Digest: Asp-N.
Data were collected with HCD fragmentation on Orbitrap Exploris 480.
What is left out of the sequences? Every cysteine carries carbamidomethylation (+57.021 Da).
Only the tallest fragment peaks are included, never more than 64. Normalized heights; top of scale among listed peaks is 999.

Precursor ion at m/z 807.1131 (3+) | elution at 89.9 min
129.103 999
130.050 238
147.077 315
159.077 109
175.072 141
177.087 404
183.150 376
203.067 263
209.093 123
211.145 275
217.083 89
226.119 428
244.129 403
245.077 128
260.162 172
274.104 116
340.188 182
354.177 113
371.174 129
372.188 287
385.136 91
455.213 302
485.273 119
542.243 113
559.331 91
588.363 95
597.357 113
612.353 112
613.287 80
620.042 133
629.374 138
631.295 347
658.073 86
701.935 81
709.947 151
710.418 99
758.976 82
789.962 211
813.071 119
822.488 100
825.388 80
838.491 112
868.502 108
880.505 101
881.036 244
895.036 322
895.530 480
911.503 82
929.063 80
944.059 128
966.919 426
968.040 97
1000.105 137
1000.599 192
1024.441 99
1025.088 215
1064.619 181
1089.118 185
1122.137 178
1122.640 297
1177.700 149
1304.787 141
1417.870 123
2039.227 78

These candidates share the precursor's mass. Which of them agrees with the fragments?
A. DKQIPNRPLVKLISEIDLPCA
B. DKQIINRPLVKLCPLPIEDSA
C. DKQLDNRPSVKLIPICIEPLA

Choose B, DKQIINRPLVKLCPLPIEDSA. In terms of matched b and y ions, the counts are 5 for A, 16 for B and 4 for C.

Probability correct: 99%
Ions assigned: y2-H2O = 159.08, y2 = 177.09, b2-H2O = 226.12, b2 = 244.13, y3-H2O = 274.10, int. PIE = 340.19, b3-H2O = 354.18, int. LCP = 371.17, b3 = 372.19, int. PIED = 455.21, b4 = 485.27, int. PIEDS = 542.24, y6-H2O = 613.29, y6 = 631.30, b12^2+ = 709.95, b13^2+ = 789.96, b14^2+ = 838.49, b7 = 868.50, b15^2+ = 895.04, b15^2+ M+1 = 895.53, y16^2+ = 911.50, y17^2+ = 968.04, b17^2+ = 1000.11, b17^2+ M+1 = 1000.60, b18^2+ = 1064.62, b19^2+ = 1122.14, b19^2+ M+1 = 1122.64, b10 = 1177.70